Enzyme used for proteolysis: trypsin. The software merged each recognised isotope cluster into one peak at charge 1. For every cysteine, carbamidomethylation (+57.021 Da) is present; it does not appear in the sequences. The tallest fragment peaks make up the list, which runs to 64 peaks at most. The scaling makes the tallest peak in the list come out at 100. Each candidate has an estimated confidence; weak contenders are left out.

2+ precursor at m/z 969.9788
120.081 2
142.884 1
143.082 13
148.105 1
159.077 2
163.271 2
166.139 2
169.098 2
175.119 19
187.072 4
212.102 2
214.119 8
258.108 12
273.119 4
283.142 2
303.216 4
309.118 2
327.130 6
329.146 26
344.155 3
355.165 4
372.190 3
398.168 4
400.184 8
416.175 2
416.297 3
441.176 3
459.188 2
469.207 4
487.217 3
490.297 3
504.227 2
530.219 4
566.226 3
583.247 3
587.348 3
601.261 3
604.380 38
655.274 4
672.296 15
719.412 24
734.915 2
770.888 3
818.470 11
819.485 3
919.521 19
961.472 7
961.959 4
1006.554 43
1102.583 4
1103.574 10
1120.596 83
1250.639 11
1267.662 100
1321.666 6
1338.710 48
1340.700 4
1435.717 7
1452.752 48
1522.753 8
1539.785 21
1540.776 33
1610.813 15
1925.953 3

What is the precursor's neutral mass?
The calculation (m/z − 1.00728) × 2 returns 1937.943 Da.

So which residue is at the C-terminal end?
Arginine, i.e. R.

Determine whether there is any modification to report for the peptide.
None.

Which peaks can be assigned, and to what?
ion	m/z
imm(F)	120.081
b2	143.082
int. AS	159.077
y1	175.119
int. AD	187.072
b3	214.119
int. AAD	258.108
int. ASN	273.119
y2	303.216
b4	329.146
int. ASNA	344.155
a5	372.190
b5	400.184
y3	416.297
b6-H2O	469.207
b6	487.217
b7-H2O	583.247
y5-NH3	587.348
b7	601.261
y5	604.380
b8-NH3	655.274
b8	672.296
y6	719.412
y7	818.470
y8	919.521
precursor-NH3++	961.472
y9	1006.554
y10-H2O	1102.583
y10-NH3	1103.574
y10	1120.596
y11-NH3	1250.639
y11	1267.662
y12-NH3	1321.666
y12	1338.710
y13-NH3	1435.717
y13	1452.752
y14-NH3	1522.753
y14	1539.785
y14 13C	1540.776
y15	1610.813

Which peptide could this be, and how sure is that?
- AAADASNAFNSTVDSTLKR (prob. 99%)